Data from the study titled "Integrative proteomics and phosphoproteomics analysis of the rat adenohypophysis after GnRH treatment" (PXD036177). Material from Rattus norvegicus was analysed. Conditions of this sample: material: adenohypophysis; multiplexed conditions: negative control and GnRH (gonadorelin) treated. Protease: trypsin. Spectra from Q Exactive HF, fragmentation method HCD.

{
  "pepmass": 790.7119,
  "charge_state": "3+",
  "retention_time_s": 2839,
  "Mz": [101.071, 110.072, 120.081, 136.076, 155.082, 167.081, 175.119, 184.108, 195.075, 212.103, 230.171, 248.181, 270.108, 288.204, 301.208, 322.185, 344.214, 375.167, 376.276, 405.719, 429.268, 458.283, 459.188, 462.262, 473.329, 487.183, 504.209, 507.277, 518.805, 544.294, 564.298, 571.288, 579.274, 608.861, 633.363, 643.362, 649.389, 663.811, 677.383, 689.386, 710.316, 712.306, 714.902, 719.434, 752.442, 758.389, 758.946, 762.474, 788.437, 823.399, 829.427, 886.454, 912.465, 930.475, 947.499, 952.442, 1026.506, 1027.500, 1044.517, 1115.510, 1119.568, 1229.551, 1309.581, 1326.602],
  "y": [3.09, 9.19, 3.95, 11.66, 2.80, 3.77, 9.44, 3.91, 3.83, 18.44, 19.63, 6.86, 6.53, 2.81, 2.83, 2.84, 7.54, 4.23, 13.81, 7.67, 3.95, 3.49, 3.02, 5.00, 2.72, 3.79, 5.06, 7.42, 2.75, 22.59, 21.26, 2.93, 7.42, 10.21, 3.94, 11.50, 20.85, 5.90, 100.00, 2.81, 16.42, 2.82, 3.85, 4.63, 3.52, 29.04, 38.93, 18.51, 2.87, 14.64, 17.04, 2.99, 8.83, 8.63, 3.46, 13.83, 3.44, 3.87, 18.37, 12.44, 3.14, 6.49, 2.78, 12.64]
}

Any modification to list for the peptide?
Yes, as follows: a TMT 6/10/11-plex tag on the N-terminus and carbamidomethylation on C15.

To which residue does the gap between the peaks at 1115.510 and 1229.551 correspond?
Observed 114.041, residue mass 114.043, matched to asparagine (N).

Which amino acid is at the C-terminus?
Arginine, written R.

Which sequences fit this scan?
[TMT6plex]-AQDVDATNPNYEIMC[Carbamidomethyl]MIR
Est. probability: 0.99

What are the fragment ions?
101.071	Q immonium
136.076	Y immonium
175.119	y1
230.171	intact tag
288.204	y2
301.208	b1
375.167	int(PNY)
429.268	b2
504.209	int(PNYE)
544.294	b3
579.274	y4
643.362	b4
663.811	y10++
710.316	y5
758.389	b5
823.399	y6
829.427	b6
912.465	b7-H2O
930.475	b7
952.442	y7
1026.506	b8-H2O
1027.500	b8-NH3
1044.517	b8
1115.510	y8
1229.551	y9
1309.581	y10-NH3
1326.602	y10

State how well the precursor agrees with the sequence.
Theory gives m/z 790.7078; the error is then +5.1 ppm.